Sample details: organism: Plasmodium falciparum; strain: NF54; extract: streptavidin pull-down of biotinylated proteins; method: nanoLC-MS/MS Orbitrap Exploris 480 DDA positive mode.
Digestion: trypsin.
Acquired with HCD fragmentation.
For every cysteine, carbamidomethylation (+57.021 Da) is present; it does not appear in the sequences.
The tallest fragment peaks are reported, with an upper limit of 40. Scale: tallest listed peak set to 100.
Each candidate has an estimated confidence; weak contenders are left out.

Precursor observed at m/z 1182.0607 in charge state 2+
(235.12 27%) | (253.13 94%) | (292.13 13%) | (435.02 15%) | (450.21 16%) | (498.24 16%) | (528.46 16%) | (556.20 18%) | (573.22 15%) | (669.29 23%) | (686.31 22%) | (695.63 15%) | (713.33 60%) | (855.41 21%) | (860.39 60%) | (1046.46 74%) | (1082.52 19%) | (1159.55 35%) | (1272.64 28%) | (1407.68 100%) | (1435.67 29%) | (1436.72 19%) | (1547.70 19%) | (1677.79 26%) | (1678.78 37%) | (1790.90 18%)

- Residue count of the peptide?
  It has 21 residues.

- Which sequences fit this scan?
    ADNSANLNQYLLWFSQSGTPH - almost certain

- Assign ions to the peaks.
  [(253.13, "y2"), (1046.46, "y9"), (713.33, "y7"), (860.39, "y8"), (1678.78, "y14 isotope"), (1159.55, "y10"), (1435.67, "y12"), (1272.64, "y11"), (235.12, "y2-H2O"), (1677.79, "y14"), (669.29, "b7-NH3"), (686.31, "b7"), (556.20, "b6-NH3"), (1790.90, "y15"), (498.24, "y5"), (573.22, "b6"), (292.13, "QY internal")]

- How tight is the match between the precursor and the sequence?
  Calculation gives m/z 1182.0562, hence an error of +3.8 ppm.